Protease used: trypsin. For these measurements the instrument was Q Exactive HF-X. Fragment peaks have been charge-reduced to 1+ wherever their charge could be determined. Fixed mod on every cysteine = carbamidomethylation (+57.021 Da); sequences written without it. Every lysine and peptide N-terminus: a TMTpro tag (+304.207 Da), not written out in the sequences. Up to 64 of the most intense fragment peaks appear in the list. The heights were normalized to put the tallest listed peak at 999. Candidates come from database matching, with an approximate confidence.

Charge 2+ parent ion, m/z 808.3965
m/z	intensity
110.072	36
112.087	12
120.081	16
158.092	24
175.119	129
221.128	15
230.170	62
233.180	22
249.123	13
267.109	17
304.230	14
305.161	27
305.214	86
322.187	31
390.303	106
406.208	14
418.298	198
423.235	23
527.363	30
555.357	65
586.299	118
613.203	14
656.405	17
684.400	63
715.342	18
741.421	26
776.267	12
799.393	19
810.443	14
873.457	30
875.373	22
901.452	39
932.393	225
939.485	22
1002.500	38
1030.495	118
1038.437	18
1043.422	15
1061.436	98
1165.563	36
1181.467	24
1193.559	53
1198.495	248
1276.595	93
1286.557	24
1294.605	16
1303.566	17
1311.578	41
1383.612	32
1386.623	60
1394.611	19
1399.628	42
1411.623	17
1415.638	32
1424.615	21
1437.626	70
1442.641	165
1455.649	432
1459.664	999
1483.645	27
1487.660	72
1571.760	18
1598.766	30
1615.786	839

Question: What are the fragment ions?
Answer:
m/z 175.119: y1 +R
m/z 322.187: y2 +F
m/z 423.235: y3 +T
m/z 586.299: y4 +Y
m/z 715.342: y5 +E
m/z 875.373: y6 +C
m/z 932.393: y7 +G
m/z 1061.436: y8 +E
m/z 1198.495: y9 +H
m/z 418.298: b1 +L
m/z 555.357: b2 +H
m/z 684.400: b3 +E
m/z 741.421: b4 +G
m/z 901.452: b5 +C
m/z 1030.495: b6 +E
m/z 1193.559: b7 +Y
m/z 1294.605: b8 +T
m/z 158.092: y1-NH3
m/z 305.161: y2-NH3
m/z 406.208: y3-NH3
m/z 1043.422: y8-H2O
m/z 1181.467: y9-NH3
m/z 1276.595: b8-H2O
m/z 390.303: a1
m/z 527.363: a2
m/z 656.405: a3
m/z 873.457: a5
m/z 1002.500: a6
m/z 1165.563: a7
m/z 799.393: precursor-H2O(2+)
m/z 1615.786: precursor
m/z 110.072: H immonium
m/z 112.087: R-NH3 immonium
m/z 120.081: F immonium
m/z 305.214: cleaved tag

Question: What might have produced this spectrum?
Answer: LHEGCEYTFR (almost certain, 99%)

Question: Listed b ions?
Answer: b1, b2, b3, b4, b5, b6, b7 and b8.